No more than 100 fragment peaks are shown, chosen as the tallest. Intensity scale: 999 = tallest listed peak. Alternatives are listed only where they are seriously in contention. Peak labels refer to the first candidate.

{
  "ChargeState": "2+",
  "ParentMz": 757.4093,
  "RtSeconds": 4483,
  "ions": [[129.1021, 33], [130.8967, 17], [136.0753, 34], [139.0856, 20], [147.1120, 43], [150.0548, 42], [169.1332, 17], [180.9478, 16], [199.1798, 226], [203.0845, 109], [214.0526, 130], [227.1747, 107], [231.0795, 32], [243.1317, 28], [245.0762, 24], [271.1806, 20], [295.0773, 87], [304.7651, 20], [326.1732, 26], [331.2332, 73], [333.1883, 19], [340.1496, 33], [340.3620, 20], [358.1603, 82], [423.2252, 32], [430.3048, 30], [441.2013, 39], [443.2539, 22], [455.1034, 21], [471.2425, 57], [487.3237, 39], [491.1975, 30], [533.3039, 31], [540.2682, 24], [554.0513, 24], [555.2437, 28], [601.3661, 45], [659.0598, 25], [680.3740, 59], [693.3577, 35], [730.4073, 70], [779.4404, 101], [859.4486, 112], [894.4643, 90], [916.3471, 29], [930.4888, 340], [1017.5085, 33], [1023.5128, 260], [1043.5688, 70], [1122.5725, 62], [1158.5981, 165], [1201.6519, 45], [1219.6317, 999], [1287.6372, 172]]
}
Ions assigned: 129.1021 y1-H2O, 147.1120 y1, 199.1798 a2, 227.1747 b2, 331.2332 y3, 340.1496 internal LED-H2O, 358.1603 internal LED, 430.3048 y4, 471.2425 b4, 487.3237 y5, 601.3661 y6, 730.4073 y7, 859.4486 y8, 930.4888 y9, 1043.5688 y10, 1158.5981 y11, 1287.6372 y12
Proposed peptide: LLEDLAEENGVALK
Confidence in the match: high, 99%
PTMs: none | Chemical formula: C66H112N16O24 | Mass error: +0.3 ppm | Cleavages seen: 11 of 13 | Order not fixed by the main ion series: A12-L13

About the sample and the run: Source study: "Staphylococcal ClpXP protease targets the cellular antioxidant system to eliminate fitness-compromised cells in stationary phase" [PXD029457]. In terms of species, the sample is from Staphylococcus aureus. Digestion was done with trypsin. The instrument was Orbitrap Fusion Lumos.